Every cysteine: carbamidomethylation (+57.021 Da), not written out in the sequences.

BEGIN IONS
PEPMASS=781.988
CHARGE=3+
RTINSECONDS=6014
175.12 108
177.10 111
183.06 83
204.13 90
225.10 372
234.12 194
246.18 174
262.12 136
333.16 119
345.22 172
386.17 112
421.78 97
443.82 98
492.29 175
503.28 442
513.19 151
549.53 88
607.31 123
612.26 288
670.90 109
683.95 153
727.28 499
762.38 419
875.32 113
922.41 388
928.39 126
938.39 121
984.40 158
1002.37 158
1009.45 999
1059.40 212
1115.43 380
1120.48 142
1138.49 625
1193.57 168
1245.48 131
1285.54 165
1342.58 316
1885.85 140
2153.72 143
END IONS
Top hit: SHGACVDM[Oxidation]QGFESCMQEQVK
Match probability: 0.99
Modified residues: oxidation on M8
Elemental formula: C93H146N28O35S4
Intensity explained: 60%
Cleavages seen: 12 of 19
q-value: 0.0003
Species: Helicobacter pylori
Precursor neutral mass: 2342.942 Da
Labelled peaks:
- y2+, 246.18
- y4+, 503.28
- y6+, 762.38
- y7+, 922.41
- y8+, 1009.45
- y9+, 1138.49
- y11+, 1342.58
- b2+, 225.10
- b5+, 513.19
- b6+, 612.26
- b7+, 727.28
- b9+, 1002.37
- b10+, 1059.40
- y9-H2O+, 1120.48
- internal-QGF, 333.16

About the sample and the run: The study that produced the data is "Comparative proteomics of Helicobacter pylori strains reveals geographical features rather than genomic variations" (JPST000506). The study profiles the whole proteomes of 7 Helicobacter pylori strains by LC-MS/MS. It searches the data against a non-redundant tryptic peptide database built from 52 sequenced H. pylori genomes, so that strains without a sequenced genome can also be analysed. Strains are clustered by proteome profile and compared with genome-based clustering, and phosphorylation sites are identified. Conditions of this sample: organism: Helicobacter pylori. The digestion used trypsin.